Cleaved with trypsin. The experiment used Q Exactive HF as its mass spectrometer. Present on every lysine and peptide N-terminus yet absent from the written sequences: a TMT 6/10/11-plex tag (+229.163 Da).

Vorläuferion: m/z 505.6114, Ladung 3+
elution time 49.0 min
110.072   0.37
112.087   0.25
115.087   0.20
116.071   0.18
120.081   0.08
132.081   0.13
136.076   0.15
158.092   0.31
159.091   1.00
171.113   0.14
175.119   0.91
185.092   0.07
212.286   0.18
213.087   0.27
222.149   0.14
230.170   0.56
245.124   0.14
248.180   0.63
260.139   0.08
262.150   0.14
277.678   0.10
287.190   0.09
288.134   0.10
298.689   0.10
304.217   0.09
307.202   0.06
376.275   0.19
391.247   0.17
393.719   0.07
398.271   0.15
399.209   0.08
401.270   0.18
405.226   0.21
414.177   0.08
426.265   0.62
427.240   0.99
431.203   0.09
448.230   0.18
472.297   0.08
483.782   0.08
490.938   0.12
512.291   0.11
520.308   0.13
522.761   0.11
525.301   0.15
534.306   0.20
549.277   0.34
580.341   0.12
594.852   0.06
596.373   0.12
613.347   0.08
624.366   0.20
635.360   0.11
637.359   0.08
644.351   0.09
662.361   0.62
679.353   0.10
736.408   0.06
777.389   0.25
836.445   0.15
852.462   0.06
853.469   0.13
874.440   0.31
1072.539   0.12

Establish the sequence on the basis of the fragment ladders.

A neutral mass of 1513.812 Da follows from the precursor at m/z 505.6114 with charge 3+.

y ions: C-terminus first, starting mass water plus a proton (19.018):
y1 175.119: +156.101 = R
y2 262.150: +87.031 = S
y3 448.230: +186.080 = W
y4 549.277: +101.047 = T
y5 662.361: +113.084 = L/I
y6 777.389: +115.028 = D
y7 874.440: +97.051 = P
y9 1072.539: +198.099 = maybe P + T; order not shown
Gap between the last y ion and the whole peptide (MH+): 442.28 = maybe G + R, or N + V, after taking off the terminal +229.16; order not shown

Beginning at a proton (1.007), read the b ions from the N-terminus:
b1 287.190: +286.183 = G with the terminal +229.16
b? 853.469: +566.279 = a stretch of undetermined residues

Joining the ladders at b 287.190 and y 1072.539: 156.10 = R

Reading, N- to C-terminus: GR<gap 198.099>PDLTWSR (unresolved stretches are given as masses). L stands for leucine or isoleucine, which have the same mass.

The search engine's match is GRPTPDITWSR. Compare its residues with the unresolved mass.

PT accounts for the 198.099 gap (calc. 198.100).
Total: 1513.820 Da calculated, 1513.812 Da from the precursor.

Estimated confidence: 99%
Fragment matches: y(1) = 175.119; y(2) = 262.150; y(3) = 448.230; y(4) = 549.277; y(5) = 662.361; y(6) = 777.389; y(7) = 874.440; y(9) = 1072.539; b(1) = 287.190; b(2)^2 = 222.149; b(6) = 853.469; b(6)^2 = 427.240; b(7)^2 = 483.782; b(8)^2 = 534.306; y(1)-17 = 158.092; y(2)-17 = 245.124; y(3)-17 = 431.203; y(5)-18 = 644.351; b(2)-17 = 426.265; b(4)-17 = 624.366; b(6)-17 = 836.445; b(8)-18^2 = 525.301; internal PD-28 = 185.092; internal PD = 213.087; internal TW-28 = 260.139; internal TW = 288.134; R-17 immonium = 112.087; W immonium = 159.091; tag ion = 230.170